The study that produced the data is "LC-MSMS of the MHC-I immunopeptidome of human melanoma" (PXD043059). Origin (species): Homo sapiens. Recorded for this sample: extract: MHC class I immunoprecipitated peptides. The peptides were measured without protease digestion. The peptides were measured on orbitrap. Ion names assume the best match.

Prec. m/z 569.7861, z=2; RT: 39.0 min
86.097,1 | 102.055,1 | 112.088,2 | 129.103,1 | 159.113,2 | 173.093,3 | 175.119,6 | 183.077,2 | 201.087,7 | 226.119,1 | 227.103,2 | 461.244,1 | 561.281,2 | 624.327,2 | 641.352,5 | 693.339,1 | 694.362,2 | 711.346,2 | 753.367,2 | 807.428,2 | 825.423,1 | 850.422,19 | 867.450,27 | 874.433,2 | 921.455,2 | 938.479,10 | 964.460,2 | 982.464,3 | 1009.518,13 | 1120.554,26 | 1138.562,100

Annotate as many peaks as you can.
175.119 y_1 +R; 641.352 y_4 +YFR; 867.450 y_6 +PE; 938.479 y_7 +A; 1009.518 y_8 +A; 201.087 b_2 +EA; 964.460 b_8; 624.327 y_4-NH3; 753.367 y_5-NH3; 850.422 y_6-NH3; 921.455 y_7-NH3; 183.077 b_2-H2O; 102.055 a_1; 173.093 a_2; 1138.562 prec; 227.103 internal PE; 693.339 internal PEYFR; 112.088 imm(R-NH3)

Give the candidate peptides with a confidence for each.
#1 EAAPEYFRR (confidence 0.99)

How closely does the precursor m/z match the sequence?
+0.8 ppm, based on a calculated m/z of 569.7856.